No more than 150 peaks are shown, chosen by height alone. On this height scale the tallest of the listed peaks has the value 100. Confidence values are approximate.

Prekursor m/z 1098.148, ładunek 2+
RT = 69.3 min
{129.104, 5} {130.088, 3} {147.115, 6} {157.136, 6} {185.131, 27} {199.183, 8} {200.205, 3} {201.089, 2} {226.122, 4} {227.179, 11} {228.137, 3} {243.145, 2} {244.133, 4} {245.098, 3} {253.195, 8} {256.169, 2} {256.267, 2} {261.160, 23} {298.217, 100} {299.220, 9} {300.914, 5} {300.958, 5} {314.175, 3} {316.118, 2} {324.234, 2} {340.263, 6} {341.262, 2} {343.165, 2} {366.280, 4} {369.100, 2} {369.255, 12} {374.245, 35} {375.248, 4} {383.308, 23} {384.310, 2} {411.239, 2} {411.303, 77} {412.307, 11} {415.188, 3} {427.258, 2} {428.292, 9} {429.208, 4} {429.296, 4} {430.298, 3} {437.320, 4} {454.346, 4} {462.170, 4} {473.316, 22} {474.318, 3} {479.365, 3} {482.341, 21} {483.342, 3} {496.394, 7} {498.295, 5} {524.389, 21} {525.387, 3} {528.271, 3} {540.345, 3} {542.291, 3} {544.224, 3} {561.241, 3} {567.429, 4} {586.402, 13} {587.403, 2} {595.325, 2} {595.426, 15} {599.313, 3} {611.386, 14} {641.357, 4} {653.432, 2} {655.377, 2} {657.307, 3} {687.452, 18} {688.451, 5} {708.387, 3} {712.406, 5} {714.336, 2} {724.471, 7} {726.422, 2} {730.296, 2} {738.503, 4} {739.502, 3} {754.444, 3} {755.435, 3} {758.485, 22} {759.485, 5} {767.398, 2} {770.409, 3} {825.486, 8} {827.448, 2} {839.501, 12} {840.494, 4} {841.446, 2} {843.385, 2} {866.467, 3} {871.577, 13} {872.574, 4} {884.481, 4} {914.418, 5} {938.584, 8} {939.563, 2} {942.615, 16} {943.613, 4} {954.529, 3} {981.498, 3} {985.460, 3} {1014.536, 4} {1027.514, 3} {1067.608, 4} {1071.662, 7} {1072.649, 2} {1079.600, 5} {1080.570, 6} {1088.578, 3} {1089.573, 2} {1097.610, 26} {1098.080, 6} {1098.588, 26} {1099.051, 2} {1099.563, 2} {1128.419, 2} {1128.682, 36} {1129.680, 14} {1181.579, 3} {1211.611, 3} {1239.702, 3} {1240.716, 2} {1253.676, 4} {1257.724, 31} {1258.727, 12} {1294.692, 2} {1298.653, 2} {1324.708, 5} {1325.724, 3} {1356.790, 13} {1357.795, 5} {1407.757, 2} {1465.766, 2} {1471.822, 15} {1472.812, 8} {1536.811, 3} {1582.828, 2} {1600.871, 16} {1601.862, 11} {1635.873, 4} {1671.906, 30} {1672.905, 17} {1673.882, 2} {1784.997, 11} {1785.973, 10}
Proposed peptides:
1. ALLIIAEDVEGEALATLVLNK: confident, 99%
Modified residues: none
Calculated monoisotopic mass: 2194.2461 Da
Explained intensity: 68%
Bond coverage: 19 of 20
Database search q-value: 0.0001
Observed mass: 2194.281 Da
Order taken from the database: A1-L2
Assignments:
129.104 → y1-H2O
130.088 → y1-NH3
147.115 → y1
157.136 → a2
185.131 → b2
199.183 → int LL-CO
201.089 → int AE
227.179 → int LL
228.137 → int LN
244.133 → y2-NH3
256.169 → int ALA
261.160 → y2
298.217 → b3
299.220 → b3 isotope
314.175 → int IAE
316.118 → int AED
340.263 → int LLI
374.245 → y3
375.248 → y3 isotope
383.308 → a4
384.310 → a4 isotope
411.303 → b4
412.307 → b4 isotope
415.188 → int AEDV
429.208 → int IAED
473.316 → y4
474.318 → y4 isotope
496.394 → a5
524.389 → b5
567.429 → a6
586.402 → y5
587.403 → y5 isotope
595.426 → b6
687.452 → y6
688.451 → y6 isotope
724.471 → b7
758.485 → y7
759.485 → y7 isotope
827.448 → y16-H2O++
839.501 → b8
871.577 → y8
872.574 → y8 isotope
884.481 → y17-NH3++
942.615 → y9
943.613 → y9 isotope
1067.608 → b10
1071.662 → y10
1128.682 → y11
1129.680 → y11 isotope
1239.702 → y12-H2O
1240.716 → y12-H2O isotope
1253.676 → b12
1257.724 → y12
1258.727 → y12 isotope
1324.708 → b13
1356.790 → y13
1357.795 → y13 isotope
1471.822 → y14
1600.871 → y15
1601.862 → y15 isotope
1671.906 → y16
1672.905 → y16 isotope
1784.997 → y17

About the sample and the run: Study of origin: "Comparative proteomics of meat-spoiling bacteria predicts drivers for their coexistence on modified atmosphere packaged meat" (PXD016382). Conditions of this sample: material: bacterial cells; medium: meat simulation medium; time: exponential growth phase. Protease: trypsin. The measurements used Q Exactive HF-X as the mass spectrometer and HCD for fragmentation.